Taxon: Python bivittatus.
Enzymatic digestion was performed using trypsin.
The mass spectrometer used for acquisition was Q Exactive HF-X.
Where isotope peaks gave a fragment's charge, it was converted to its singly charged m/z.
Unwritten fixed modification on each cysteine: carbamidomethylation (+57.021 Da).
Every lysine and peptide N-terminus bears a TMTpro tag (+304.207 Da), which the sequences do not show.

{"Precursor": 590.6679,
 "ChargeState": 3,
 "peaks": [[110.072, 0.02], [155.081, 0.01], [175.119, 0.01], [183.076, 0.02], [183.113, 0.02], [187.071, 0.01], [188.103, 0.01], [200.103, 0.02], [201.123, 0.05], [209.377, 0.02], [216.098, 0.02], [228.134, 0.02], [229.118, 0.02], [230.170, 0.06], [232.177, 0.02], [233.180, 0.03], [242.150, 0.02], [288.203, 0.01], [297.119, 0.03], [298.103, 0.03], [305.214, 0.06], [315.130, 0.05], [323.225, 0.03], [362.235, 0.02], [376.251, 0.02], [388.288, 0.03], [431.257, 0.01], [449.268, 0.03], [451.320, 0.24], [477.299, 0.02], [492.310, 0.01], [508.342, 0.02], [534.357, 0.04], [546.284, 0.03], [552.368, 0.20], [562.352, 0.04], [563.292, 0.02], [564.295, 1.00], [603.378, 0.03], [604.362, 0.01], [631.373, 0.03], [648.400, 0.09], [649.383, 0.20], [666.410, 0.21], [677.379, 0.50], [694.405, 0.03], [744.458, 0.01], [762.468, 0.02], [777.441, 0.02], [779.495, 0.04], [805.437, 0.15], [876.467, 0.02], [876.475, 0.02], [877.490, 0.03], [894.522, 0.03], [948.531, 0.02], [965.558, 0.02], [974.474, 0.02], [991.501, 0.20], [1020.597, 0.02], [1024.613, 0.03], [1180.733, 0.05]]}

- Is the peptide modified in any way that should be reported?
  None.

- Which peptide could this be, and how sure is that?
  GSDIQADLNTK
Confidence: 0.99
Alternatives: none

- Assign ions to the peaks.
  451.320 -> y1, 552.368 -> y2, 666.410 -> y3, 779.495 -> y4, 894.522 -> y5, 965.558 -> y6, 362.235 -> b1, 449.268 -> b2, 564.295 -> b3, 677.379 -> b4, 805.437 -> b5, 876.475 -> b6, 991.501 -> b7, 534.357 -> y2-H2O, 648.400 -> y3-H2O, 649.383 -> y3-NH3, 762.468 -> y4-NH3, 877.490 -> y5-NH3, 948.531 -> y6-NH3, 431.257 -> b2-H2O, 546.284 -> b3-H2O, 974.474 -> b7-NH3, 777.441 -> a5, 187.071 -> AD internal, 188.103 -> NT-CO internal, 200.103 -> QA internal, 201.123 -> DI-CO internal, 216.098 -> NT internal, 228.134 -> LN internal, 229.118 -> DI internal, 242.150 -> IQ internal, 315.130 -> QAD internal, 305.214 -> cleaved tag

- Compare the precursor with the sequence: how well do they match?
  +0.1 ppm, based on a calculated m/z of 590.6678.

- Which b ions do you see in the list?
  b1, b2, b3, b4, b5, b6 and b7.